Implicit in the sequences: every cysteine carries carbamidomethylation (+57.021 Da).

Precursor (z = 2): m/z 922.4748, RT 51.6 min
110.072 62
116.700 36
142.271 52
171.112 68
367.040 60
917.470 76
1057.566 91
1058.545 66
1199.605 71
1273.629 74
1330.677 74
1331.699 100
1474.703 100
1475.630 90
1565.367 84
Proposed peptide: VAVVGSGPAGMACAQQLAR as its M+1 isotope - low, 60%
Measured neutral mass: 1842.935 Da (M+1 peak)
Annotation: y_15+ 1474.703, y_8+ 917.470, y_12+ 1273.629, b_2+ 171.112

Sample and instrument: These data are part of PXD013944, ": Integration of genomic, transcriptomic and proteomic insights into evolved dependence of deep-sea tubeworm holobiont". Sample conditions: organism: Paraescarpia echinospica with endosymbiont; material: trophosome; setting: deep-sea cold seep. Peptides were generated by digestion with trypsin. Measured on LTQ Orbitrap.